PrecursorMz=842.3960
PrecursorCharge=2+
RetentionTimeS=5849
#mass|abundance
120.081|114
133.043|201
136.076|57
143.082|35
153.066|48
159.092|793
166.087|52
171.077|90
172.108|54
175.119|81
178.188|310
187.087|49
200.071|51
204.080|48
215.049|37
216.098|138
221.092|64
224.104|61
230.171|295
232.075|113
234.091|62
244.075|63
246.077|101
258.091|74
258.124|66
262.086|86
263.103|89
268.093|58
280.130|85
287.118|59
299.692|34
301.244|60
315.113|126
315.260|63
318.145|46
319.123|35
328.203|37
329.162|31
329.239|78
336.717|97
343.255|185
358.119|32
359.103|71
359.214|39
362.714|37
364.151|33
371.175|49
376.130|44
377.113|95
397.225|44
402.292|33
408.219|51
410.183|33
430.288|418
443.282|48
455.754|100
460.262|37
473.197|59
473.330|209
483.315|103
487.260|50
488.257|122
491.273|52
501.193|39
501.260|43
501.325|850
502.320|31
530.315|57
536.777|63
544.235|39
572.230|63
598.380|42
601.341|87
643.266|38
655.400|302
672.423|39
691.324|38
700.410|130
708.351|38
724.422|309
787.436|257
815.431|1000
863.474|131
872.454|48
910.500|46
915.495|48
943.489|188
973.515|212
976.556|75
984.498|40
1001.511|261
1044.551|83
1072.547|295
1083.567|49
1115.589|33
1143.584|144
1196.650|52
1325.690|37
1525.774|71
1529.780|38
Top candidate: (+229.16)-LSAPGC(+57.02)WAAC(+57.02)TNF [0.99]
Formula: C71[13C]4H111N18[15N]O21S2 | Calculated monoisotopic mass: 1682.7748 Da | Mass error: +1.6 ppm | Bond coverage: 11 of 12 | Species: Homo sapiens | Observed mass: 1682.777 Da
Annotation: immonium F = 120.08; immonium C(cam) = 133.04; internal AA = 143.08; immonium W = 159.09; y1 = 166.09; internal AC(+57.02)-CO = 204.08; internal TN = 216.10; whole tag = 230.17; internal AC(+57.02) = 232.08; internal C(+57.02)T-CO = 234.09; internal C(+57.02)T-H2O = 244.08; internal WA = 258.12; internal C(+57.02)T = 262.09; y2-NH3 = 263.10; y2 = 280.13; internal PGC(+57.02) = 315.11; a1 = 315.26; internal WAA = 329.16; b1 = 343.26; internal C(+57.02)TN-H2O = 358.12; y3-NH3 = 364.15; internal C(+57.02)TN = 376.13; a2 = 402.29; b2 = 430.29; a3 = 473.33; b3-H2O = 483.32; internal PGC(+57.02)W = 501.19; b3 = 501.33; internal PGC(+57.02)WA = 572.23; b4 = 598.38; internal PGC(+57.02)WAA = 643.27; b5 = 655.40; a6 = 787.44; b6 = 815.43; a7 = 973.52; b7 = 1001.51; a8 = 1044.55; b8 = 1072.55; a9 = 1115.59; b9 = 1143.58

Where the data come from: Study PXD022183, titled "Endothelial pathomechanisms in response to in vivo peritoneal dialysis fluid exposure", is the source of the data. In terms of species, the sample is from Homo sapiens. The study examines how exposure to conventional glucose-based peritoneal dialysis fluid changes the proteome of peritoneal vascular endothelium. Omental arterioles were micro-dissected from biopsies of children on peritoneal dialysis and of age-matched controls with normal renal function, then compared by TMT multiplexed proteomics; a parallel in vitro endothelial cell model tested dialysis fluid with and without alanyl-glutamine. The peptides result from digestion with trypsin. Measured on Q Exactive (HCD).